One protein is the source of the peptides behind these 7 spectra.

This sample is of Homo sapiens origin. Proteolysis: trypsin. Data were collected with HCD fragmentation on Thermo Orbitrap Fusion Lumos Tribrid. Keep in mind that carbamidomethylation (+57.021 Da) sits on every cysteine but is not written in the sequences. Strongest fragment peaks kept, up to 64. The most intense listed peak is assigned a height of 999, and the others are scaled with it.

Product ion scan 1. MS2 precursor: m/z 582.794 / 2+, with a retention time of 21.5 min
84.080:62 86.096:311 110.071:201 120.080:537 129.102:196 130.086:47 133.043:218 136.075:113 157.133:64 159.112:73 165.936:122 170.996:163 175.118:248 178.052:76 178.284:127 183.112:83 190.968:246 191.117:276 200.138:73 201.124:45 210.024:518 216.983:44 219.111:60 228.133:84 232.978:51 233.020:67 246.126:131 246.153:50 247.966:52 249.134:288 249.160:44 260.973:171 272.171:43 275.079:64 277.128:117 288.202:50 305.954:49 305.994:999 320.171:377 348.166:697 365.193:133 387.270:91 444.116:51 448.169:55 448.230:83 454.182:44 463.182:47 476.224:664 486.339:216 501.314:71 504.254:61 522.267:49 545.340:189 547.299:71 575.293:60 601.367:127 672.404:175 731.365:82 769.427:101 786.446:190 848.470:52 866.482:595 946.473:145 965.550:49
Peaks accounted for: y(1) 175.118, y(2) 288.202, y(3) 387.270, y(4) 486.339, y(5) 601.367, y(6) 672.404, y(7) 786.446, y(8) 946.473, b(2) 219.111, y(7)-NH3 769.427, a(2) 191.117, imm L/I 86.096, imm F 120.080, imm C(cam) 133.043
Sequence: AFCNADVVIR
Confidence in the match: 0.99
Not ruled out: none in contention

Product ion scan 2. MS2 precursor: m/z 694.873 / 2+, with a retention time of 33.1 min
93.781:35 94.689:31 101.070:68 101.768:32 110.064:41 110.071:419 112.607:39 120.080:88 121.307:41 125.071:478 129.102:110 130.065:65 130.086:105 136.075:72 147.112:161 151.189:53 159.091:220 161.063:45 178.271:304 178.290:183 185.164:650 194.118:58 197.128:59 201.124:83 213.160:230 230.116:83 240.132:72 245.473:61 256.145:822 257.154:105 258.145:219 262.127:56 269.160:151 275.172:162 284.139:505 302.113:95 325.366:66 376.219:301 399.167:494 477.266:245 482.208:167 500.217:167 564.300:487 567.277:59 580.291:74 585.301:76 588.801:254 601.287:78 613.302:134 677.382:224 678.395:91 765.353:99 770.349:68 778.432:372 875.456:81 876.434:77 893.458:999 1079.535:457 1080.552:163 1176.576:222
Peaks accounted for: y(1) 147.112, y(2) 275.172, y(3) 376.219, y(4) 477.266, y(5) 564.300, y(6) 677.382, y(7) 778.432, y(8) 893.458, y(9) 1079.535, y(10)++ 588.801, b(2) 213.160, y(1)-H2O 129.102, y(1)-NH3 130.086, y(2)-NH3 258.145, y(8)-H2O 875.456, y(8)-NH3 876.434, y(10)-NH3++ 580.291, a(2) 185.164, internal VP 197.128, internal LS 201.124, internal TQ 230.116, internal PW-CO 256.145, internal PW 284.139, internal WD 302.113, internal PWD 399.167, internal PWDT 500.217, internal PWDTL 613.302, imm Q 101.070, imm W 159.091
Sequence: IVPWDTLSTTQK
Confidence in the match: 0.99
Not ruled out: none in contention

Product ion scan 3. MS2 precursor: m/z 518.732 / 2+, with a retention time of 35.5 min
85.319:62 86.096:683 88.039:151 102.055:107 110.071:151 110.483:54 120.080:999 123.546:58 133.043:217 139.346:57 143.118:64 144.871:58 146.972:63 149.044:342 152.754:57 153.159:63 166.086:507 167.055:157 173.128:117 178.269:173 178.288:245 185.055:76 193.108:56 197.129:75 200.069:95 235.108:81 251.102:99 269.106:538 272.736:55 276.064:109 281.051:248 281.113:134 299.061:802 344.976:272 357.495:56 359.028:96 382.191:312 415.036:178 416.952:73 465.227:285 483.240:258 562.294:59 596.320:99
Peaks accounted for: y(1) 166.086, y(2) 281.113, b(2) 269.106, b(3) 382.191, b(4) 483.240, b(5) 596.320, b(4)-H2O 465.227, internal CD 276.064, imm L/I 86.096, imm D 88.039, imm H 110.071, imm F 120.080, imm C(cam) 133.043
Sequence: MHITLCDF
Confidence in the match: 0.99
Not ruled out: none in contention

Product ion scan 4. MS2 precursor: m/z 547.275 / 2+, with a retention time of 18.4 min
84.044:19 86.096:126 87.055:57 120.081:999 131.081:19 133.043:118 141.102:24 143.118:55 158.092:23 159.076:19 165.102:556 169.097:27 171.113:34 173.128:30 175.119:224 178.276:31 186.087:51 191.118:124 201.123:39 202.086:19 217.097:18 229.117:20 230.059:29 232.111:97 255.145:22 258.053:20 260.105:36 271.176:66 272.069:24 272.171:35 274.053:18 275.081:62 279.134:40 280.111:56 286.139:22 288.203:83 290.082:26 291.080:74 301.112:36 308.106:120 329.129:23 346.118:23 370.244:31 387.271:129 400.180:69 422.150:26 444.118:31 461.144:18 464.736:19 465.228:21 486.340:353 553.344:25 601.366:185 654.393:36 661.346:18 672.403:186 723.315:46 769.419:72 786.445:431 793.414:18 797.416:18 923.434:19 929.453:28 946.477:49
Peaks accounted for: y(1) 175.119, y(2) 288.203, y(3) 387.271, y(4) 486.340, y(5) 601.366, y(6) 672.403, y(7) 786.445, y(8) 946.477, b(2) 308.106, b(3) 422.150, y(1)-NH3 158.092, y(2)-NH3 271.176, y(3)-NH3 370.244, y(6)-H2O 654.393, y(7)-NH3 769.419, y(8)-NH3 929.453, y(8)-H2O++ 464.736, y(8)-NH3++ 465.228, a(2) 280.111, internal NA 186.087, internal CN 275.081, internal ADV 286.139, internal NAD 301.112, internal CNA 346.118, internal NADV 400.180, internal CNAD 461.144, imm L/I 86.096, imm N 87.055, imm F 120.081, imm C(cam) 133.043
Sequence: FCNADVVIR
Confidence in the match: 0.99
Not ruled out: none in contention

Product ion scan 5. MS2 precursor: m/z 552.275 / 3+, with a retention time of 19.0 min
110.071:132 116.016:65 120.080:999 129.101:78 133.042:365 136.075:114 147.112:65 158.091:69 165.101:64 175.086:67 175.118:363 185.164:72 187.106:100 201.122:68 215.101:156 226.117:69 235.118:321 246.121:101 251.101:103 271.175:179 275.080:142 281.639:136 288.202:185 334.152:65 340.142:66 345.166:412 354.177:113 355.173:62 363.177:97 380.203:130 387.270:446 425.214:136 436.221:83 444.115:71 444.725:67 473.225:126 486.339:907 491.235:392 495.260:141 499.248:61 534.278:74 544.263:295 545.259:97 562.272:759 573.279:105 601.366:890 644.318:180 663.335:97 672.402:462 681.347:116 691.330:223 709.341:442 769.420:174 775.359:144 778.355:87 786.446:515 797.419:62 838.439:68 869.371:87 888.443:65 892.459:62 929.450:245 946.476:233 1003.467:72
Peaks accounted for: y(1) 175.118, y(2) 288.202, y(3) 387.270, y(4) 486.339, y(5) 601.366, y(6) 672.402, y(7) 786.446, y(8) 946.476, b(2) 235.118, b(3) 363.177, b(4) 491.235, b(4)++ 246.121, b(5) 562.272, b(5)++ 281.639, b(6) 709.341, b(6)++ 355.173, b(7) 869.371, y(1)-NH3 158.091, y(2)-NH3 271.175, y(7)-NH3 769.420, y(8)-NH3 929.450, b(3)-H2O 345.166, b(4)-H2O 473.225, b(5)-H2O 544.263, b(6)-H2O 691.330, a(5) 534.278, a(6) 681.347, internal DV-CO 187.106, internal DV 215.101, internal PQ 226.117, internal CN 275.080, internal PQQ 354.177, internal PQQA 425.214, imm H 110.071, imm F 120.080, imm C(cam) 133.042
Sequence: HPQQAFCNADVVIR
Confidence in the match: 0.99
Not ruled out: none in contention

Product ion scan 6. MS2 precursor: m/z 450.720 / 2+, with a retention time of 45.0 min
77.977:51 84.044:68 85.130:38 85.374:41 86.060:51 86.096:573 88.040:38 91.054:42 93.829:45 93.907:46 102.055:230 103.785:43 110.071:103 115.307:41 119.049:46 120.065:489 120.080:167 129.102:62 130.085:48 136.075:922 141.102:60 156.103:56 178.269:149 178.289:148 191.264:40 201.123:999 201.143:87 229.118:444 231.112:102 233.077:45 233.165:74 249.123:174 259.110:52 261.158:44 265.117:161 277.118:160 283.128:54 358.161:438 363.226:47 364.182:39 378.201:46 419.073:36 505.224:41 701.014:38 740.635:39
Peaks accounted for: y(1) 120.065, y(2) 283.128, b(2) 229.118, b(3) 358.161, b(4) 505.224, y(1)-H2O 102.055, y(2)-H2O 265.117, y(3)-H2O 378.201, a(1) 88.040, a(2) 201.123, internal FI-CO 233.165, internal EF-CO 249.123, internal EF-H2O 259.110, internal FI 261.158, internal EF 277.118, imm E-H2O 84.044, imm L/I 86.096, imm F 120.080, imm Y 136.075
Sequence: DIEFIYT
Confidence in the match: 0.95
Not ruled out: none in contention

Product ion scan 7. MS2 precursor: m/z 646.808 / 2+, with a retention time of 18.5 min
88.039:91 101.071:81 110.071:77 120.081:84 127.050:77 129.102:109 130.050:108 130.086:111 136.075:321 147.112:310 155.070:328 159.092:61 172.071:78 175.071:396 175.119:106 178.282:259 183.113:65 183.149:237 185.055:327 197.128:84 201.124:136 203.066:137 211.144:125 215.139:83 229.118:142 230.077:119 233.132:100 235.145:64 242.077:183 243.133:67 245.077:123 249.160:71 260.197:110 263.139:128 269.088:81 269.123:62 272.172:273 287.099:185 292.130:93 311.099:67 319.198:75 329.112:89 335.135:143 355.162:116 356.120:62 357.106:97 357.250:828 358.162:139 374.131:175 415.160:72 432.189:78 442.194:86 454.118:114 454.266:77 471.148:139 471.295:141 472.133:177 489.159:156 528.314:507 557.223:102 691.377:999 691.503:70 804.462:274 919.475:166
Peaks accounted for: y(1) 147.112, y(2) 260.197, y(3) 357.250, y(4) 471.295, y(5) 528.314, y(6) 691.377, y(7) 804.462, b(2) 203.066, b(4) 374.131, b(5) 489.159, y(1)-H2O 129.102, y(1)-NH3 130.086, y(4)-NH3 454.266, b(2)-H2O 185.055, b(3)-H2O 242.077, b(4)-H2O 356.120, b(4)-NH3 357.106, b(5)-H2O 471.148, b(5)-NH3 472.133, a(1) 88.039, a(2) 175.071, internal GN 172.071, internal PI-CO 183.149, internal DI-CO 201.124, internal PI 211.144, internal DI 229.118, internal ND 230.077, internal GNP 269.123, internal GND 287.099, internal YGN 335.135, internal YGNP 432.189, imm Y 136.075
Sequence: DSGNDIYGNPIK
Confidence in the match: 0.99
Not ruled out: none in contention

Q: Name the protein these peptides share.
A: Metalloproteinase inhibitor 2 (TIMP2, P16035).

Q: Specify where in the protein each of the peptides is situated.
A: HPQQAFCNADVVIR (33-46), AFCNADVVIR (37-46), FCNADVVIR (38-46), DSGNDIYGNPIK (56-67), DIEFIYT (85-91), MHITLCDF (122-129), IVPWDTLSTTQK (130-141).

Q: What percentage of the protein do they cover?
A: 53 of its 220 residues (24%).